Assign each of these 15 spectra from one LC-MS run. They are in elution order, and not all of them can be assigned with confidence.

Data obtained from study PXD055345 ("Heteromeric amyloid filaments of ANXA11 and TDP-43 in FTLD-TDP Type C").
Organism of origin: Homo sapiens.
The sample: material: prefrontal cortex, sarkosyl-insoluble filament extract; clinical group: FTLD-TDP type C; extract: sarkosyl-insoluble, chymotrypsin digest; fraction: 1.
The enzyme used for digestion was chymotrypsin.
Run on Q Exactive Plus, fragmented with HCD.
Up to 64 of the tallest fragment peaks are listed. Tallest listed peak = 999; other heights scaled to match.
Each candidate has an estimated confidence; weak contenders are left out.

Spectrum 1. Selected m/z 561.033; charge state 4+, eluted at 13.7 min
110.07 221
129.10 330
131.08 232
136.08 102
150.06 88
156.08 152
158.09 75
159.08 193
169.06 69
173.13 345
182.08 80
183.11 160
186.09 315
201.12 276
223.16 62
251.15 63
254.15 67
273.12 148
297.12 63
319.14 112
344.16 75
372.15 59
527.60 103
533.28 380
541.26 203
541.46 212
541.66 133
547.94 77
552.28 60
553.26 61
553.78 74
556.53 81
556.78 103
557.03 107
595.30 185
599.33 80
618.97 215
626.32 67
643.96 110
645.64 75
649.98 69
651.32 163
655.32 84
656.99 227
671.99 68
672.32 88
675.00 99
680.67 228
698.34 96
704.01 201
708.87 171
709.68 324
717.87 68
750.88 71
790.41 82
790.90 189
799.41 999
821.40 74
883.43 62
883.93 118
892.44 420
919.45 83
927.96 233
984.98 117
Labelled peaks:
ion	m/z
immonium H	110.07
int(SA-CO)	131.08
immonium Y	136.08
int(AN-CO)	158.09
int(SA)	159.08
a2	173.13
y1	182.08
b2-H2O	183.11
int(AN)	186.09
b2	201.12
b3-H2O	254.15
int(SAN)	273.12
y2	319.14
int(SANA)	344.16
int(NAGE)	372.15
y13+++	533.28
precursor-NH3++++	556.53
y15+++	595.30
y16+++	618.97
y17+++	656.99
y18+++	680.67
y19+++	709.68
y12++	750.88
y13-H2O++	790.41
y13-NH3++	790.90
y13++	799.41
y15-H2O++	883.43
y15-NH3++	883.93
y15++	892.44
y16-NH3++	919.45
y16++	927.96
y17++	984.98
Proposed peptide: ISANAGEPGPKRDEEKKNHY via the M+1 peak (good, 90%)

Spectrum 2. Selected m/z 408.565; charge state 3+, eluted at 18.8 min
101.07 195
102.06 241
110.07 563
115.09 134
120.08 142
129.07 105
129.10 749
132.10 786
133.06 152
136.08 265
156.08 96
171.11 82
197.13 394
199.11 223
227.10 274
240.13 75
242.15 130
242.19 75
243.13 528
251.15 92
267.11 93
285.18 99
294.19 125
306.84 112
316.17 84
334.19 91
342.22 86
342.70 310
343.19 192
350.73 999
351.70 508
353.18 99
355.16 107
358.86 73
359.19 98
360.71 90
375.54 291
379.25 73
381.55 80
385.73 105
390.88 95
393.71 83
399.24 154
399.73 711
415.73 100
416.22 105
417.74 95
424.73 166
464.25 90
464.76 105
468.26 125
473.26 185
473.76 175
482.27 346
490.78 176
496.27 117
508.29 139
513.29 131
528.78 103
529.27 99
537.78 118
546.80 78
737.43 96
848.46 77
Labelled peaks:
ion	m/z
immonium Q	101.07
immonium E	102.06
immonium H	110.07
y1	132.10
y2-H2O	242.15
b2	242.19
y2-NH3	243.13
int(PEQ)	355.16
b6-NH3++	360.71
b3	379.25
b7++	417.74
b8-H2O++	473.26
b8-NH3++	473.76
b8++	482.27
b4	508.29
b9-NH3++	537.78
b6	737.43
Proposed peptide: KLHEKTPEQL via the M+1 peak (firm, 99%)

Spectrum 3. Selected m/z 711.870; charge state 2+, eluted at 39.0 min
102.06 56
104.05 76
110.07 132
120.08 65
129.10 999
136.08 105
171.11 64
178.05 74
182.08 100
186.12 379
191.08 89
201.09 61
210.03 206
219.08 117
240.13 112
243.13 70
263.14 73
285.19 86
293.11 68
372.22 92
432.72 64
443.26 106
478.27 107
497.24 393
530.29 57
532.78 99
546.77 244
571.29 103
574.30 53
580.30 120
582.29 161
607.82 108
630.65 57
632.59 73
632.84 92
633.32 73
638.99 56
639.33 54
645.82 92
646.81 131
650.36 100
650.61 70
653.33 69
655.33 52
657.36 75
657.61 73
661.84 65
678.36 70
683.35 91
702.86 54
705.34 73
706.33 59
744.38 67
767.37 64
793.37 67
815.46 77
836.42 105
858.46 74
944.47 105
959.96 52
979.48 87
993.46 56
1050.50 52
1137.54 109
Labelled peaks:
ion	m/z
immonium E	102.06
immonium M	104.05
a2	129.10
y2	263.14
b3	285.19
b4	372.22
b5	443.26
y4	478.27
b6	530.29
b12-H2O++	571.29
b12++	580.30
y12++	633.32
b13++	645.82
y13++	661.84
y6	678.36
precursor-NH3++	702.86
b8	744.38
y7	793.37
b10	944.47
y9	979.48
y10	1050.50
y11	1137.54
Proposed peptide: VGKSASVDAEKSML via the M+1 peak (firm, 99%)

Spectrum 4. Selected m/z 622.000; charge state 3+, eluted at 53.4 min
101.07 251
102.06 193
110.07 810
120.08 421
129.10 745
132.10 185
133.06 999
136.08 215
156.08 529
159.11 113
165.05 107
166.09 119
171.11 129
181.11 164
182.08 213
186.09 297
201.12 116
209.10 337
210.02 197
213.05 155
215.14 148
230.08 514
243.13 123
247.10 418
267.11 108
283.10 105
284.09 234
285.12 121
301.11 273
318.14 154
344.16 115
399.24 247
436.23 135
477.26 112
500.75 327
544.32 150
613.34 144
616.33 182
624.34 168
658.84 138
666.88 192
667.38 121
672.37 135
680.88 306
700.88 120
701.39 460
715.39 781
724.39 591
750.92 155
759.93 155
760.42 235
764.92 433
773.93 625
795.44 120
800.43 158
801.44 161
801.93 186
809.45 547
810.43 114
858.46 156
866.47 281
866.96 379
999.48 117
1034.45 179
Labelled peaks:
ion	m/z
a1	102.06
immonium H	110.07
y1	133.06
int(LG)	171.11
int(AN)	186.09
int(IS)	201.12
a2	215.14
y2-NH3	230.08
b2	243.13
y2	247.10
y3-NH3	301.11
y3	318.14
b3	399.24
b10++	544.32
b11++	624.34
b12-NH3++	672.37
b12++	680.88
b13-H2O++	715.39
b13++	724.39
b14-H2O++	764.92
b14++	773.93
b7-NH3	801.44
b15++	809.45
b16++	866.47
Proposed peptide: EIRPGKHLGVC[Carbamidomethyl]ISVANN (firm, 99%)

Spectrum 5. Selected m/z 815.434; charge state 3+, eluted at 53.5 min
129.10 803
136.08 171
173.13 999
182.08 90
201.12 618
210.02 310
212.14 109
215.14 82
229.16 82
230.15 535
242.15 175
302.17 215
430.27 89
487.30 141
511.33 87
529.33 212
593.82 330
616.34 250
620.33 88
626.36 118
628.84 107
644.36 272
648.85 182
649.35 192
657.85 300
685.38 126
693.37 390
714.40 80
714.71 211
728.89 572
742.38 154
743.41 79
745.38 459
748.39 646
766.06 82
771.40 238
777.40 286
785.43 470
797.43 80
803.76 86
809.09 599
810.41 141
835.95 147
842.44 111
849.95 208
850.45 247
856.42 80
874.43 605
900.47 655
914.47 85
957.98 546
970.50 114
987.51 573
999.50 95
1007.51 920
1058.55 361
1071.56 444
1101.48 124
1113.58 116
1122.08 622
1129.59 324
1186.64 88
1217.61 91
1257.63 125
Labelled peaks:
ion	m/z
a2	173.13
b2	201.12
int(TK-H2O)	212.14
int(LT)	215.14
int(TK)	230.15
b3	302.17
b4	430.27
y4	487.30
b5-H2O	511.33
b5	529.33
b10++	593.82
y5	616.34
b6	644.36
b11-H2O++	648.85
b11-H2O++ isotope	649.35
b11++	657.85
b12++	693.37
y18+++	714.71
b13++	728.89
y6	745.38
y19+++	748.39
b14++	785.43
precursor-H2O+++	809.09
y14++	835.95
b15++	849.95
b15++ isotope	850.45
y7-H2O	856.42
y7	874.43
y15++	900.47
b16++	914.47
y16++	957.98
y8	987.51
y17++	1007.51
b9	1058.55
y18++	1071.56
y19-NH3++	1113.58
y19++	1122.08
y10	1129.59
b10	1186.64
y11	1257.63
Proposed peptide: SLTKVDEREKQAALEEEQARL via the M+1 peak (firm, 99%)

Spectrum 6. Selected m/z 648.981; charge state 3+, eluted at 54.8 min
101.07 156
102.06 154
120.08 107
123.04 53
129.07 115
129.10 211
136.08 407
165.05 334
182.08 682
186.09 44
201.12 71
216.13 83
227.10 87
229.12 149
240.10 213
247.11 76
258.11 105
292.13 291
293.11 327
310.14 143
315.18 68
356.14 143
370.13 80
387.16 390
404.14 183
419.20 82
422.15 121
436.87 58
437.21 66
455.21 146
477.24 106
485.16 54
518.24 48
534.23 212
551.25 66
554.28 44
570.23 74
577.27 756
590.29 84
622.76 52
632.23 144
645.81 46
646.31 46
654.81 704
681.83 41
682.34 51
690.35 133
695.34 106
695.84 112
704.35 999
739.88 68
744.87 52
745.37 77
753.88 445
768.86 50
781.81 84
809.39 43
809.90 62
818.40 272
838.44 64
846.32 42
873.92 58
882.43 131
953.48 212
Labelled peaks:
ion	m/z
immonium Q	101.07
immonium E	102.06
immonium Y	136.08
y1	182.08
int(EV-CO)	201.12
b2	216.13
int(PE)	227.10
int(EV)	229.12
int(EQ-H2O)	240.10
int(EQ)	258.11
y2-H2O	292.13
y2-NH3	293.11
y2	310.14
int(PEE)	356.14
y3-NH3	422.15
int(PEEV)	455.21
b9++	477.24
int(PEEVV)	554.28
y15+++	577.27
b11++	590.29
b12-H2O++	645.81
b12-H2O++ isotope	646.31
b12++	654.81
b13-H2O++	695.34
b13-NH3++	695.84
b13++	704.35
b14-H2O++	744.87
b14-NH3++	745.37
b14++	753.88
b15-H2O++	809.39
b15-H2O++ isotope	809.90
b15++	818.40
b8	838.44
b16-NH3++	873.92
b16++	882.43
b9	953.48
Proposed peptide: SKSKHNGVDPEEVVEQY (firm, 99%)

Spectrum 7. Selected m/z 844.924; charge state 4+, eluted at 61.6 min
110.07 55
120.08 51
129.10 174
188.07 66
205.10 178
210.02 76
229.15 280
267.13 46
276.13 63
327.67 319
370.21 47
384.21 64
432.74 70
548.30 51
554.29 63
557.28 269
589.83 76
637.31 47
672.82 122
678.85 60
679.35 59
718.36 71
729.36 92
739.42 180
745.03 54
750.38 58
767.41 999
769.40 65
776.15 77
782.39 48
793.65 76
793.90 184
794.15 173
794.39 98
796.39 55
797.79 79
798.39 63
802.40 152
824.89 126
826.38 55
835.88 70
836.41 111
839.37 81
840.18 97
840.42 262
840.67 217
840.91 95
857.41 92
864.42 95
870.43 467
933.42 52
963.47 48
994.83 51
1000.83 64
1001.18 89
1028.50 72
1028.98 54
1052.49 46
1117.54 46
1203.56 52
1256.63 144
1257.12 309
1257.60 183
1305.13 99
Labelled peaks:
ion	m/z
immonium H	110.07
immonium F	120.08
y1	205.10
y2	276.13
b7++	327.67
b8++	384.21
b9++	432.74
y9++	548.30
int(PPSGSK)	554.29
b6	557.28
b7-NH3	637.31
y12++	678.85
b15++	718.36
a8	739.42
b8-NH3	750.38
b8	767.41
b16++	782.39
precursor-H2O++++	840.18
precursor-NH3++++	840.42
precursor-NH3++++ isotope	840.67
precursor-NH3++++ 2nd isotope	840.91
y17++	857.41
y26+++	870.43
y20++	1028.50
y26++	1305.13
Proposed peptide: QRGSGAPLPPSGSKDQVGGGGEFGGHDKPKITAW via the M+1 peak (good, 90%)

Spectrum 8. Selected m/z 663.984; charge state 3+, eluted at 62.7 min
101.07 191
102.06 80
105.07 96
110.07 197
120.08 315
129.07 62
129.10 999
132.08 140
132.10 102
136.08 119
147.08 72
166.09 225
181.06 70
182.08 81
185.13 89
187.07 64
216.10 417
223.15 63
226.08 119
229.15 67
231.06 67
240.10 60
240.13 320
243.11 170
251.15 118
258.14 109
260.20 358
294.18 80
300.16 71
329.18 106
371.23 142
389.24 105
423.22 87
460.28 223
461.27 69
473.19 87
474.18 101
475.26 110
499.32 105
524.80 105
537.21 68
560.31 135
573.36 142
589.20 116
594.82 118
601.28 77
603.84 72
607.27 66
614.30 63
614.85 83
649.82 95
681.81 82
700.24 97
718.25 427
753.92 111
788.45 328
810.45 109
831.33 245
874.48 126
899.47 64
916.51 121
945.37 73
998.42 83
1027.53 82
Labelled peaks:
ion	m/z
immonium Q	101.07
immonium E	102.06
y1	132.10
b2	231.06
y2	260.20
int(SQL)	329.18
y3-H2O	371.23
y3	389.24
y4	460.28
b8++	473.19
b4	474.18
b9++	537.21
y5	573.36
b5	589.20
b6-H2O	700.24
b6	718.25
y7	788.45
b7	831.33
y8-NH3	899.47
y8	916.51
b8	945.37
y9-NH3	1027.53
Proposed peptide: DDKDDEINQQSQLAEKL via the M+1 peak (firm, 99%)

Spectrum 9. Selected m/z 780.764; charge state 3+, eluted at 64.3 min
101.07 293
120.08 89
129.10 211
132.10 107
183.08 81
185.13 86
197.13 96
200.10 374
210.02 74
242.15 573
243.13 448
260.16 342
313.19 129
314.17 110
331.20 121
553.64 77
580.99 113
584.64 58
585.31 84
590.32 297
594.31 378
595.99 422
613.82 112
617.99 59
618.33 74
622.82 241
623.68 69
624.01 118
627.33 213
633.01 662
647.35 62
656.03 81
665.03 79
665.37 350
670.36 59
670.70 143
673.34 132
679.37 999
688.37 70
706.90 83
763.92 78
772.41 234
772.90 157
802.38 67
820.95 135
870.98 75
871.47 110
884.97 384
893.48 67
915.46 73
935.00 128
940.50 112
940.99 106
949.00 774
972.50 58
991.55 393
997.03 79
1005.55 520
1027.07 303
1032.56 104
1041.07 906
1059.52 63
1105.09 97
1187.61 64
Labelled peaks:
ion	m/z
immonium Q	101.07
immonium F	120.08
y1	132.10
y2-H2O	242.15
y2-NH3	243.13
y2	260.16
y3-H2O	313.19
y3-NH3	314.17
y3	331.20
b12++	706.90
b13++	763.92
b14++	820.95
b15++	884.97
b16-NH3++	940.50
b16++	949.00
b17-NH3++	997.03
b17++	1005.55
b18-NH3++	1032.56
b18++	1041.07
b19++	1105.09
Proposed peptide: IVRKFPAVETRN[Deamidated]NNQQLAQL (tentative, 55%) or IVRKFPAVETRNN[Deamidated]NQQLAQL (speculative, 15%) or IVRKFPAVETR[Deamidated]NNNQQLAQL (speculative, 5%) or something else (speculative, 25%)

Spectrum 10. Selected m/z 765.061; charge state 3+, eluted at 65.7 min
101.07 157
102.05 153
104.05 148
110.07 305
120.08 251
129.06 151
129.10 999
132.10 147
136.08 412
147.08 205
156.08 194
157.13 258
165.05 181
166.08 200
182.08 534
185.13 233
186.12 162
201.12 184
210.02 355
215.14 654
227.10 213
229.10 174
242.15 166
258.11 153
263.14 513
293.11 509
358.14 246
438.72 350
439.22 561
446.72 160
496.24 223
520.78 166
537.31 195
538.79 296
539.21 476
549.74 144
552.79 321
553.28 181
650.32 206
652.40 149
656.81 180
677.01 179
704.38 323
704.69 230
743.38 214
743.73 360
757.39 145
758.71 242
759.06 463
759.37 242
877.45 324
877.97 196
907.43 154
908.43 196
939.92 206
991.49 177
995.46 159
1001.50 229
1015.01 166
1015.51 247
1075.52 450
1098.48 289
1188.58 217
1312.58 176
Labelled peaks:
ion	m/z
immonium E	102.05
immonium M	104.05
immonium H	110.07
immonium Y	136.08
a2	147.08
y1	182.08
b3-CH4SO	258.11
y2-H2O	293.11
int(PME)	358.14
b9++	496.24
y4	539.21
b10++	552.79
precursor-NH3+++	759.06
b9	991.49
y9	1075.52
Proposed peptide: SSM[Oxidation]KENKVAIIGKIHTPMEY via the M+1 peak (good, 90%)

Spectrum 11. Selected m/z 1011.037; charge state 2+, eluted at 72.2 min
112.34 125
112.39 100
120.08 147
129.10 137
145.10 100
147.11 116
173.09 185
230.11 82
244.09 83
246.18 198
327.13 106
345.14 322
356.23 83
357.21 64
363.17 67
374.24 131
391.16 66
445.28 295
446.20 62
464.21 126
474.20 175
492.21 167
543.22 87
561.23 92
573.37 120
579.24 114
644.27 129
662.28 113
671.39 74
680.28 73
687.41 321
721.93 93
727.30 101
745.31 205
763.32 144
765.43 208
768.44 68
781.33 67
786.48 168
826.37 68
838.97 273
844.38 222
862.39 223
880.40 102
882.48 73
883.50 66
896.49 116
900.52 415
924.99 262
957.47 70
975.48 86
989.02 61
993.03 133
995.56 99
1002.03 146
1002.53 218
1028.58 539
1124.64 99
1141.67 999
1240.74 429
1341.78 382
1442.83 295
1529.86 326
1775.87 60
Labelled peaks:
ion	m/z
immonium F	120.08
y1-H2O	129.10
a2	145.10
y1	147.11
b2	173.09
b3	230.11
int(AGD)	244.09
y2	246.18
b4-H2O	327.13
b4	345.14
y3-H2O	356.23
y3-NH3	357.21
y3	374.24
int(AGDF)	391.16
y4	445.28
a5	464.21
b5-H2O	474.20
b5	492.21
b6-H2O	561.23
y5	573.37
b6	579.24
b7-H2O	662.28
y12++	671.39
b7	680.28
y6	687.41
b8-H2O	763.32
y14++	765.43
b8	781.33
y7	786.48
y15++	838.97
b9-H2O	862.39
b9	880.40
y8-NH3	883.50
y16++	896.49
y8	900.52
y17++	924.99
b10-H2O	975.48
precursor-H2O++	1002.03
precursor-NH3++	1002.53
y9	1028.58
y10-NH3	1124.64
y10	1141.67
y11	1240.74
y12	1341.78
y13	1442.83
y14	1529.86
Proposed peptide: TAGDFSTTVIQNVNKAQVK (firm, 99%)

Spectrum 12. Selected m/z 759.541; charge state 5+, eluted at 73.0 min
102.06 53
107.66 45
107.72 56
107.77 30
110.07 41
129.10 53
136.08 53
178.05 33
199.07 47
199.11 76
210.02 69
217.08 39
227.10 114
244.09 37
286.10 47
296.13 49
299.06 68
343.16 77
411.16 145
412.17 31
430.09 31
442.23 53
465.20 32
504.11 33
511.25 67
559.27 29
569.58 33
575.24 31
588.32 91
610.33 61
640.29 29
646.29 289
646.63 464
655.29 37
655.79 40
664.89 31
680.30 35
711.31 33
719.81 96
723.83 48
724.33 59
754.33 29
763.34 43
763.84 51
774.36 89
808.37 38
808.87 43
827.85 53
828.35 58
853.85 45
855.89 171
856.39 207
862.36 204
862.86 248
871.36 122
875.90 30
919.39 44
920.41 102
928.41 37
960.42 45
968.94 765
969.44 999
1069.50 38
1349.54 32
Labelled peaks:
ion	m/z
immonium E	102.06
immonium H	110.07
immonium Y	136.08
int(ES-H2O)	199.07
int(PT)	199.11
int(ES)	217.08
int(PE)	227.10
b3	296.13
b4	411.16
int(EYTA)	465.20
y8++	559.27
y4	588.32
y15+++	646.29
y15+++ isotope	646.63
b13++	655.29
b13++ isotope	655.79
b7	680.30
b14++	719.81
y11++	723.83
y11++ isotope	724.33
b15-H2O++	754.33
y12++	774.36
b16++	827.85
b16++ isotope	828.35
y13++	855.89
y13++ isotope	856.39
b17-H2O++	862.36
b17-NH3++	862.86
b17++	871.36
b18-NH3++	919.39
y14++	920.41
y15-NH3++	960.42
y15++	968.94
y15++ isotope	969.44
Proposed peptide: TGHDPTANKDSGQESESIPEYTAEEEREDNRLW via the M+3 peak (good, 90%)

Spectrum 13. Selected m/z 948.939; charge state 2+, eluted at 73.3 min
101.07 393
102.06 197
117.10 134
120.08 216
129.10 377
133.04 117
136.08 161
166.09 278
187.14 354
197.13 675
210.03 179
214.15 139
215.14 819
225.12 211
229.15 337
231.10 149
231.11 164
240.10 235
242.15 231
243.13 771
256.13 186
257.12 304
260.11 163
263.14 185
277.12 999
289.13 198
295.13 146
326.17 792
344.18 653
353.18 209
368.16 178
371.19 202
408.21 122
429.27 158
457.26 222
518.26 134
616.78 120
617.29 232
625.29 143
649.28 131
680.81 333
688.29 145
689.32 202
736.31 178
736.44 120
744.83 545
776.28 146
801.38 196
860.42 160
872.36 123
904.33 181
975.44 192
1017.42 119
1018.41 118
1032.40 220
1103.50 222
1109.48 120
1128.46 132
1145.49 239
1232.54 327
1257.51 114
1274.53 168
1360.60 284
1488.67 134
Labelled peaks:
ion	m/z
immonium Q	101.07
immonium E	102.06
immonium F	120.08
immonium C(cam)	133.04
y1	166.09
a2	187.14
b2-H2O	197.13
int(QL-CO)	214.15
b2	215.14
int(EI-H2O)	225.12
int(TE)	231.10
int(QL)	242.15
int(EI)	243.13
int(QQ)	257.12
y2-H2O	277.12
int(C[Carbamidomethyl]K)	289.13
y2	295.13
b3-H2O	326.17
b3	344.18
int(QLE-H2O)	353.18
int(QLE)	371.19
y3	408.21
a4	429.27
b4	457.26
y4-H2O	518.26
b10++	616.78
b5	617.29
b11++	680.81
b12++	744.83
b13++	801.38
b7	860.42
b8	975.44
b9	1103.50
b10	1232.54
b11	1360.60
b12	1488.67
Proposed peptide: ITEIC[Carbamidomethyl]KDDQEQQLEF via the M+1 peak (firm, 99%)

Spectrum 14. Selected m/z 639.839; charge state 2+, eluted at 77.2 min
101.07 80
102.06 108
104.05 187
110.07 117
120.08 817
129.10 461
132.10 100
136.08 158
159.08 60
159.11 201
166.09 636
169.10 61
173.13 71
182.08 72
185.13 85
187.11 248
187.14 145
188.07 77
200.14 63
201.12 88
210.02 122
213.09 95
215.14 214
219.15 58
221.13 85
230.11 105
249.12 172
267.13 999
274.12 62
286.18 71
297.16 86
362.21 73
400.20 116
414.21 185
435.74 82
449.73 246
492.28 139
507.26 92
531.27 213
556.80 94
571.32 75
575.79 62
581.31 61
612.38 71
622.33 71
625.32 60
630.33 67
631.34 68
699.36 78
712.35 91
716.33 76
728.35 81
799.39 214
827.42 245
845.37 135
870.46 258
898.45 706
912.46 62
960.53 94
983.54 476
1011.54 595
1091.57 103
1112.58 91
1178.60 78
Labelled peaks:
ion	m/z
immonium Q	101.07
immonium M	104.05
immonium F	120.08
a2	159.11
y1	166.09
b2-H2O	169.10
int(AL)	185.13
b2	187.11
int(LT-CO)	187.14
int(LT)	215.14
y2-H2O	249.12
y2	267.13
int(ALT)	286.18
int(PAQ)	297.16
y3-H2O	362.21
b8++	414.21
b9++	449.73
b5	531.27
b11++	556.80
precursor-H2O++	630.33
b7	699.36
b8	827.42
a9	870.46
b9	898.45
y9	960.53
a10	983.54
b10	1011.54
y10	1091.57
b11	1112.58
y11	1178.60
Proposed peptide: VSMGRPAQALTF via the M+1 peak (firm, 99%)

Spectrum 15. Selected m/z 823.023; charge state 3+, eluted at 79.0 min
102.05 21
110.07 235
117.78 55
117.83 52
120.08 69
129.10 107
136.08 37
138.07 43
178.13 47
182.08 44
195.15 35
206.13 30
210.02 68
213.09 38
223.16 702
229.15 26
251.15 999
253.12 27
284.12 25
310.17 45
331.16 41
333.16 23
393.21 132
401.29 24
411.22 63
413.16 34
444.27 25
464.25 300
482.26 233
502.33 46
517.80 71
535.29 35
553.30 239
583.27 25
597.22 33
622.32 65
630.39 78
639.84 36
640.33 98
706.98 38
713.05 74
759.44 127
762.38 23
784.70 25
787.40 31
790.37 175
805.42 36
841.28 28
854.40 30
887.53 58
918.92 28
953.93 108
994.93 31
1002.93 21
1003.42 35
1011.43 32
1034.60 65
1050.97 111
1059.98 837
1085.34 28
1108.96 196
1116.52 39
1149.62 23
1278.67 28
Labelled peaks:
ion	m/z
immonium E	102.05
immonium H	110.07
immonium F	120.08
int(PD)	213.09
a2	223.16
b2	251.15
int(PDA)	284.12
y3	401.29
int(PDAE)	413.16
y7++	444.27
y4	502.33
y8++	517.80
y5	630.39
y10++	639.84
y6	759.44
precursor-H3PO4+++	790.37
y7	887.53
y16-H3PO4++	953.93
y16++	1002.93
y8	1034.60
y18-H3PO4++	1059.98
y18++	1108.96
y19-H3PO4++	1116.52
y9	1149.62
y10	1278.67
Proposed peptide: HLPDAES[Phospho]DEDEDFKEQTRLL (good, 90%)